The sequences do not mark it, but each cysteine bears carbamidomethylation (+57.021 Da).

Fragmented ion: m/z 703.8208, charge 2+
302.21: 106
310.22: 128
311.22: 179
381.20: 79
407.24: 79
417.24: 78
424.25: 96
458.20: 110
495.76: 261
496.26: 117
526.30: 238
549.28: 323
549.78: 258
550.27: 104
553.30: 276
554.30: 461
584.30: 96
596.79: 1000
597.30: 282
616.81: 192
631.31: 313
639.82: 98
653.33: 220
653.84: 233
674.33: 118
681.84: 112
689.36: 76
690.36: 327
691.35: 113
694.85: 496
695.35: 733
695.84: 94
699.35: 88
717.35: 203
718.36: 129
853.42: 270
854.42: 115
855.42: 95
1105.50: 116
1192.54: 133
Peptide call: TLSDHYHENYK (99%)
Mods: none
Formula: C62H87N17O21
Calculated mass: 1405.6262 Da
Explained intensity: 61%
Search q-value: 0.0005
Protein's organism: Saccharomyces cerevisiae
Precursor neutral mass: 1405.627 Da
Termini: one end was not made by the enzyme
Annotation: {"302.21": "b3+", "310.22": "y2+", "407.24": "y3-NH3+", "417.24": "b4+", "424.25": "y3+", "495.76": "y7++", "526.30": "a5+", "549.28": "b9++", "553.30": "y4+", "554.30": "b5+", "596.79": "y9++", "653.33": "y10++", "689.36": "a6+", "690.36": "y5+", "691.35": "y5+ iso1", "694.85": "parent-H2O++", "699.35": "b6-H2O+", "717.35": "b6+", "853.42": "y6+", "854.42": "b7+", "1105.50": "y8+", "1192.54": "y9+"}

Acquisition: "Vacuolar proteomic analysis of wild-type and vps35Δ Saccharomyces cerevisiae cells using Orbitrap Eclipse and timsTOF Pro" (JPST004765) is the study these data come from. The sample was obtained from Saccharomyces cerevisiae. The sample: strain: BY4741; material: isolated vacuoles; genotype: vps35 deletion; time: stationary phase. The protease used was trypsin. The fragment scans are low resolution (about ±0.5 m/z).